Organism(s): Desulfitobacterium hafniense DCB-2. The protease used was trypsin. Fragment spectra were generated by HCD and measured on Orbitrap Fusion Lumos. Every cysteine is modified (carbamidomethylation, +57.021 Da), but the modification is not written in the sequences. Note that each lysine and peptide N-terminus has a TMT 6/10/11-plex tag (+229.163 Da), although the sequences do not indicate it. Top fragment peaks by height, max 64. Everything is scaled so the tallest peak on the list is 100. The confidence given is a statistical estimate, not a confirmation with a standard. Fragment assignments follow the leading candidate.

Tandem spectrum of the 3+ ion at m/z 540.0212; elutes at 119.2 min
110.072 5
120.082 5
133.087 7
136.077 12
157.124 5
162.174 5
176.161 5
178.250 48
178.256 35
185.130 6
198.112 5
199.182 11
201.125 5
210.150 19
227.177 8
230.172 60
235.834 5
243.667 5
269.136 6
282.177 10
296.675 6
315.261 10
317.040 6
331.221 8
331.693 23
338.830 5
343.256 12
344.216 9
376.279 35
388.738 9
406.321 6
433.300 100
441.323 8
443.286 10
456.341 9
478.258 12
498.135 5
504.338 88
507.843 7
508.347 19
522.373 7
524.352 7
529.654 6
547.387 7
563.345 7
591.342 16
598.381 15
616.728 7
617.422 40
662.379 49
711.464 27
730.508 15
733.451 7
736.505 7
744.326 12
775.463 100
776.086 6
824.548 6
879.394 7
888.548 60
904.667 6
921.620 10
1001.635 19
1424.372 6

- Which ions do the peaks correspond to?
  [(376.28, "y1+"), (433.30, "y2+"), (504.34, "y3+"), (617.42, "y4+"), (730.51, "y5+"), (331.22, "b1+"), (478.26, "b2+"), (591.34, "b3+"), (662.38, "b4+"), (775.46, "b5+"), (888.55, "b6+"), (1001.64, "b7+"), (598.38, "b4-CH4SO+"), (711.46, "b5-CH4SO+"), (824.55, "b6-CH4SO+"), (563.35, "a3+"), (185.13, "internal LA"), (199.18, "internal II-CO"), (227.18, "internal II"), (230.17, "tag ion")]

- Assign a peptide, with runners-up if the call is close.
  TM[+15.9949]LAIILLAGK [0.99]

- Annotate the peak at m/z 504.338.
  The ion at m/z 504.338 is y3+, corresponding to the last 3 residues (AGK), charge 1+.

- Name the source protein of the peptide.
  NUDIX hydrolase (Dhaf_3464, B8FQ21), residues 178 to 188.

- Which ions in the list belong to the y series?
  y1, y2, y3, y4 and y5.

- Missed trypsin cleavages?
  No missed cleavages.